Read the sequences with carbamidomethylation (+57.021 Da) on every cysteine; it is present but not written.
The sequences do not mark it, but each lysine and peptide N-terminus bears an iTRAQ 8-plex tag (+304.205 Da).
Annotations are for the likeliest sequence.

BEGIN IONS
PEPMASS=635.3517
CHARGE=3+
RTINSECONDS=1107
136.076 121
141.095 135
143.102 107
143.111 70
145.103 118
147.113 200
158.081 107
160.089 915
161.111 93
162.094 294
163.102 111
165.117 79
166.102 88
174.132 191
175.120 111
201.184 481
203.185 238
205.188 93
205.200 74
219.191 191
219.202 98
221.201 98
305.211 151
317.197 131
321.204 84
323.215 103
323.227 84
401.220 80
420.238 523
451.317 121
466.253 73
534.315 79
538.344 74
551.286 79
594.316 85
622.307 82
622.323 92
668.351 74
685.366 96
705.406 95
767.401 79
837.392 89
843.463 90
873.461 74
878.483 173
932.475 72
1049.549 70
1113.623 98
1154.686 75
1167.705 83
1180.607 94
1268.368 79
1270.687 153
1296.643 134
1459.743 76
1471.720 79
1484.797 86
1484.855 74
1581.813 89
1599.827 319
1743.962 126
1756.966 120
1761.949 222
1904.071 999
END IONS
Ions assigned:
y1	451.317
y2	538.344
y7	1154.686
y10	1484.797
b1	420.238
b2	551.286
b3	622.323
b5	837.392
b6-H2O	932.475
a3	594.316
Imm-Y	136.076
intact tag	305.211
Possible sequences:
1) DMAQSIYRPSK 90%
Calculated mass: 1903.0447 Da | Protein match: SNW domain-containing protein 1 (Snw1, Q9CSN1) | Location: 442-452 | Residues whose order the peaks leave open: I6-P9

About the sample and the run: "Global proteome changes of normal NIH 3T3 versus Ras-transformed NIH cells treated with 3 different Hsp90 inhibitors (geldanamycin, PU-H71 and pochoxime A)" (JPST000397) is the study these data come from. The analysed material came from Mus musculus. Sample details: material: cultured fibroblast cells; time: 24 h treatment; medium: DMEM with 10% fetal bovine serum; mixed in run: normal NIH-3T3 and Ras-transformed NIH-3T3 cells treated with vehicle (DMSO), geldanamycin, PU-H71 or pochoxime A. The proteins were cleaved with trypsin. Source instrument: TripleTOF 5600.